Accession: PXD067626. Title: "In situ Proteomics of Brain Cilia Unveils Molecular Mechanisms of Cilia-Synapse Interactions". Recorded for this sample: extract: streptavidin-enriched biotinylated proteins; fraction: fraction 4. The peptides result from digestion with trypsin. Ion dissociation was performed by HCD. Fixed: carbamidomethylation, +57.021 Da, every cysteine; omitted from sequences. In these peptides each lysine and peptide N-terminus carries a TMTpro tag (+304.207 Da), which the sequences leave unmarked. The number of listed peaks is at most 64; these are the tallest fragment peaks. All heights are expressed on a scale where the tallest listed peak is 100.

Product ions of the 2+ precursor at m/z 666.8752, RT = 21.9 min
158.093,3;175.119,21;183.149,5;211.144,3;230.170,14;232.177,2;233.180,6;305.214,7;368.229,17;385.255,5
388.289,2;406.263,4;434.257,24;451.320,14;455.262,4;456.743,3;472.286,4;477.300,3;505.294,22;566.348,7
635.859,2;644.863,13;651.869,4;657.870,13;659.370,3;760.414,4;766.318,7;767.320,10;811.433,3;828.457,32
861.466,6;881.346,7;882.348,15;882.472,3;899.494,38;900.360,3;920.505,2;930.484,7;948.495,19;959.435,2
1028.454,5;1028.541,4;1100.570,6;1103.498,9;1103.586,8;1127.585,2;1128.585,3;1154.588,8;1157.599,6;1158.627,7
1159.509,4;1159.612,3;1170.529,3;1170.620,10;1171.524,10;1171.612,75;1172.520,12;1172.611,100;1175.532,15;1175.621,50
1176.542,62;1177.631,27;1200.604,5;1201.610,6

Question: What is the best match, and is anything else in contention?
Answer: EAPGTTSPLR
How sure: confident, 99%

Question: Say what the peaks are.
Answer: 158.093 [y1-NH3]; 175.119 [y1]; 305.214 [whole tag]; 368.229 [y3-NH3]; 385.255 [y3]; 406.263 [a1]; 434.257 [b1]; 455.262 [y4-NH3]; 472.286 [y4]; 477.300 [a2]; 505.294 [b2]; 657.870 [precursor-H2O^2]; 659.370 [b4]; 760.414 [b5]; 811.433 [y8-NH3]; 828.457 [y8]; 861.466 [b6]; 882.472 [y9-NH3]; 899.494 [y9]; 920.505 [a7]; 930.484 [b7-H2O]; 948.495 [b7]; 1158.627 [b9]

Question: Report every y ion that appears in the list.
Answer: y1, y3, y4, y8 and y9.

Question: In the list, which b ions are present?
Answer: b1, b2, b4, b5, b6, b7 and b9.

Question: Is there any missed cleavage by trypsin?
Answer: Missed cleavages: none.

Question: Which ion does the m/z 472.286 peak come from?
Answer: m/z 472.286 is assigned as y4, that is, the last 4 residues (SPLR), charge 1+.